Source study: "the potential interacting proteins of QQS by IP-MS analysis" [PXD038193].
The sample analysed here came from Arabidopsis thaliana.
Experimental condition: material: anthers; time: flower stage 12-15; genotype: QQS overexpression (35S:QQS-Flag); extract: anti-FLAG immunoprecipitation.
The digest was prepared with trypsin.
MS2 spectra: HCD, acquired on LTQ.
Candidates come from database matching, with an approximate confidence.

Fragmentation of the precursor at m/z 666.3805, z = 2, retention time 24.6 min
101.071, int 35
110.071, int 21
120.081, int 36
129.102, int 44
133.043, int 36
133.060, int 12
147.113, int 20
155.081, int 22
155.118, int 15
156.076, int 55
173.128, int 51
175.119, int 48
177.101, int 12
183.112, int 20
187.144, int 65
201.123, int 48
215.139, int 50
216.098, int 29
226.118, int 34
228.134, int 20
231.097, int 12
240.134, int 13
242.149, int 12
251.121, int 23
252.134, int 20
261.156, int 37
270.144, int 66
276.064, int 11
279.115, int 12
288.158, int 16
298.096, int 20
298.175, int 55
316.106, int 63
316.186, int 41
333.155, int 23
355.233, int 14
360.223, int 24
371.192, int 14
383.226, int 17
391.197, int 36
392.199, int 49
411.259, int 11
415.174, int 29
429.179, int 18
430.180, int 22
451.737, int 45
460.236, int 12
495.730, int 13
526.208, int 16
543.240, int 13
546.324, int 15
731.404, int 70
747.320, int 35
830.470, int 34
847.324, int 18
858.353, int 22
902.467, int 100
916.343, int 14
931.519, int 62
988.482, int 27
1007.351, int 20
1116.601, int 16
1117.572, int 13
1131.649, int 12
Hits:
- LSSITVGQSVVNK | secure
PTMs: none; Calculated monoisotopic mass: 1330.7456 Da; Precursor mass error: +0.6 ppm; Explained intensity: 30%; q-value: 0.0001; Precursor neutral mass: 1330.746 Da; Order not fixed by the main ion series: L1-S2, G7-Q8, S9-V10
Fragment annotation: {"y1": 147.113, "y2": 261.156, "y3": 360.223, "y5": 546.324, "y7": 731.404, "y8": 830.470, "y9": 931.519, "b2": 201.123, "b3": 288.158, "y1-H2O": 129.102, "b2-H2O": 183.112, "b3-H2O": 270.144, "b4-H2O": 383.226, "a2": 173.128, "Imm-Q": 101.071}